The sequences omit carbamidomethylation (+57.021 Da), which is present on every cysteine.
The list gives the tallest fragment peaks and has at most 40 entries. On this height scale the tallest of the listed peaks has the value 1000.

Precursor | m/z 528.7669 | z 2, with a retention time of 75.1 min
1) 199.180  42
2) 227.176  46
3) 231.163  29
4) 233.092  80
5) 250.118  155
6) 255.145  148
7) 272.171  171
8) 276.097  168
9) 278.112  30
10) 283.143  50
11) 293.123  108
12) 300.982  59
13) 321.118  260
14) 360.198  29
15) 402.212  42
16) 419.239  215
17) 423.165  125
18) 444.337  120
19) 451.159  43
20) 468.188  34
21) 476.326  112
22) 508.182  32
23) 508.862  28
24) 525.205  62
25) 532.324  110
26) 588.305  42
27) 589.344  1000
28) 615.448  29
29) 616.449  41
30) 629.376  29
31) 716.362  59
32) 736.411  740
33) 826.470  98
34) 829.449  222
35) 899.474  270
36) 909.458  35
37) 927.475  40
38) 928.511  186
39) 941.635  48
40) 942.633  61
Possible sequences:
1. [+43.0058]-NYFGLFPR 99%
Elemental formula: C51H69N13O12; Matched intensity: 63%; Bond coverage: 6 of 7; Protein: RelA-associated inhibitor (PPP1R13L, Q8WUF5); Residues whose order the peaks leave open: P7-R8
Peak identities:
y2-NH3 255.15
y2 272.17
a2 293.12
b2 321.12
y6-NH3++ 360.20
y3-NH3 402.21
y3 419.24
b3-NH3 451.16
b3 468.19
b4-NH3 508.18
b4 525.21
y4 532.32
y5 589.34
y6 736.41
y7 899.47

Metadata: organism=Homo sapiens. Experimental condition: strain: BT-474; material: cultured breast cancer cells; extract: full proteome, hydrophilic strong anion exchange fractionation; fraction: 5. Proteins were digested with trypsin. Peptide fragmentation: HCD.